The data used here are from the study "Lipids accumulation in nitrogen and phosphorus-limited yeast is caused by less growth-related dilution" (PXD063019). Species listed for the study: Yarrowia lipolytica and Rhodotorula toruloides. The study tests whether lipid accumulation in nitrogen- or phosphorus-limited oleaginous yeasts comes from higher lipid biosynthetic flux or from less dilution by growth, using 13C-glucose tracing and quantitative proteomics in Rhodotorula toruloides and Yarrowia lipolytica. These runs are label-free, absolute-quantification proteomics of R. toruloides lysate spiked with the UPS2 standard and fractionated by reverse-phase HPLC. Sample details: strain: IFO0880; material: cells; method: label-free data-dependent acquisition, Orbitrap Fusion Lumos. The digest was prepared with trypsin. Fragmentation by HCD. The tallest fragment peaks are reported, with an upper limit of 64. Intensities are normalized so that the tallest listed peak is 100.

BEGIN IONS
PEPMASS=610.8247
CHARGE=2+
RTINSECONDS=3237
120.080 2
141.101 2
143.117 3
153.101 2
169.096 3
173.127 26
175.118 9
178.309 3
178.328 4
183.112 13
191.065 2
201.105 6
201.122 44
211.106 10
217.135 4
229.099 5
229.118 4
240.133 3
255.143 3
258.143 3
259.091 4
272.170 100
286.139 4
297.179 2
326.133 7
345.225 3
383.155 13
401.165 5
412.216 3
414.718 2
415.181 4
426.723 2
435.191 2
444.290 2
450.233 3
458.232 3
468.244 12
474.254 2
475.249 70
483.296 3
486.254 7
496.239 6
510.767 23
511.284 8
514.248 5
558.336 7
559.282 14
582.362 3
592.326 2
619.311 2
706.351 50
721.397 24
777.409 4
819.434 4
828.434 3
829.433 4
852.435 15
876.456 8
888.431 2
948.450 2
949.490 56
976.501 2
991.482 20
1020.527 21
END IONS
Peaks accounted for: 141.101 AP-28 internal | 169.096 AP internal | 173.127 a2 | 175.118 y1 | 183.112 b2-18 | 201.105 PM-28 internal | 201.122 b2 | 229.099 PM internal | 345.225 y3 | 426.723 y7^2 | 444.290 y4 | 475.249 y8^2 | 510.767 y9^2 | 558.336 y5 | 721.397 y6 | 852.435 y7 | 949.490 y8 | 1020.527 y9
Potential peptides:
* SIAPMYNVAVR [0.99]
Formula: C54H89N15O15S | Precursor error: -2.8 ppm | Explained intensity: 48% | Bonds covered: 8 of 10 | Neutral mass: 1219.635 Da | Residues the ladder does not order: S1-I2, A9-V10
Likely also present: EVDGIFTADPR, charge 2, m/z 610.30; its peaks: 229.118 b2 | 272.170 y2 | 401.165 b4 | 458.232 y4 | 514.248 b5 | 559.282 y5 | 706.351 y6 | 819.434 y7 | 876.456 y8 | 991.482 y9